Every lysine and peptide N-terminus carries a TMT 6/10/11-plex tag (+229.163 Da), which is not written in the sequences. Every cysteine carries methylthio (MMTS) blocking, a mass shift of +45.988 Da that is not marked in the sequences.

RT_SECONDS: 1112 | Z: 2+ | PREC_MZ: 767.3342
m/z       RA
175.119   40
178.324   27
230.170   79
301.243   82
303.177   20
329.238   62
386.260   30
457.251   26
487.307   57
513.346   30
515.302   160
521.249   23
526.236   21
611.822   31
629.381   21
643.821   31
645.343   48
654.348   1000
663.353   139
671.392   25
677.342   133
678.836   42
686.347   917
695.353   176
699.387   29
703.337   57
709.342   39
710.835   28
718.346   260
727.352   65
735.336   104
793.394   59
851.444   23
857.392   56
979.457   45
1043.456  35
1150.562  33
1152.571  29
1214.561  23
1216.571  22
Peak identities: [(718.35, "prec-H3PO4++"), (515.30, "b3+"), (735.34, "prec-CH4SO++"), (301.24, "a1+"), (230.17, "whole tag"), (329.24, "b1+"), (487.31, "a3+"), (175.12, "y1+"), (386.26, "b2+"), (699.39, "b5+"), (457.25, "y4-CH4SO+"), (671.39, "a5+"), (521.25, "y4+"), (303.18, "y2+")]
Hits:
1. VGEPSM[Oxidation]S[Phospho]AM[Oxidation]QR | 90%
2. VGEPS[Phospho]M[Oxidation]SAM[Oxidation]QR | 5%
Mods: oxidation on M6, phosphorylation on S7 and oxidation on M9
Theoretical neutral mass: 1532.6567 Da
Precursor mass error: -1.9 ppm
Explained intensity: 24%
Bonds covered: 7 of 10
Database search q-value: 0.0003
Protein's organism: Mus musculus
Observed mass: 1532.654 Da

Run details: In terms of species, the sample is from Mus musculus. Conditions of this sample: strain: C57BL/6J; material: quadriceps muscle; extract: TiO2 phosphopeptide enrichment (acetyl-lysine flow-through); sex: female; mixed groups: young, aged, aged + Corylin, pooled reference. Digested with trypsin. Tandem mass spectra were obtained on Orbitrap Fusion Lumos.